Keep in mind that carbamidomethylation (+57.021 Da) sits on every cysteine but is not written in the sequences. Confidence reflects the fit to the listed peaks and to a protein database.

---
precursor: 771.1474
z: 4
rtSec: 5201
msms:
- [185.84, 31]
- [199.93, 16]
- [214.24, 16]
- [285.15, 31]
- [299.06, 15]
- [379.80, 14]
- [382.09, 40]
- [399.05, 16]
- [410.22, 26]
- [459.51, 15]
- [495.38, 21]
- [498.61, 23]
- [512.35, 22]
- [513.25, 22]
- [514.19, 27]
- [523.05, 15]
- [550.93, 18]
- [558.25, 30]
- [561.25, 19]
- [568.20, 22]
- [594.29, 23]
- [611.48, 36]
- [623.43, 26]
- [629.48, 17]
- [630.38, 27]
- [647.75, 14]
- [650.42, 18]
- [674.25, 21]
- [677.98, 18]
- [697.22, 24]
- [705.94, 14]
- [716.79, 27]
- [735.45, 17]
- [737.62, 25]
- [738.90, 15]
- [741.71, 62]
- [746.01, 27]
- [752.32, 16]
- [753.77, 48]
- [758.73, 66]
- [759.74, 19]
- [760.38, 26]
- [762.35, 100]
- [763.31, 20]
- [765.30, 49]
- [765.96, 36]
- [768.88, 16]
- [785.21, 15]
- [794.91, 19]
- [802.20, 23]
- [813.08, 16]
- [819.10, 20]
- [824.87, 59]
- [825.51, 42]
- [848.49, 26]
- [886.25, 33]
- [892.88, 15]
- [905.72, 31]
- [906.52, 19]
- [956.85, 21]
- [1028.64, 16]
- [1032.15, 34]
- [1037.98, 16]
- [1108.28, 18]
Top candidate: NVANIVPPSQPDGAYHGTSSAIEFAVQALK, probability 0.90
Mods: none
Theoretical neutral mass: 3080.5567 Da
Intensity explained: 26%
Backbone bonds with an ion: 10 of 29
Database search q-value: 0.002
Order not fixed by the main ion series: N1-V2, P7-Y15, H16-I22, E23-F24, Q27-K30
Fragment assignments: 459.51 -> y4, 558.25 -> y5, 629.48 -> y6, 905.72 -> y8, 824.87 -> y24+++, 214.24 -> b2, 285.15 -> b3, 399.05 -> b4, 512.35 -> b5, 762.35 -> b15++, 495.38 -> b5-NH3, 594.29 -> b6-NH3, 611.48 -> b6 or y6-H2O, 906.52 -> y8 iso1

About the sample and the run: The biological source of the sample is Methylorubrum extorquens PA1. Recorded for this sample: strain: PA1; material: bacterial cells; setting: in planta (Arabidopsis thaliana phyllosphere). The digest was prepared with trypsin. Which instrument and fragmentation? Orbitrap Fusion and HCD. The fragment scans are low resolution (about ±0.5 m/z).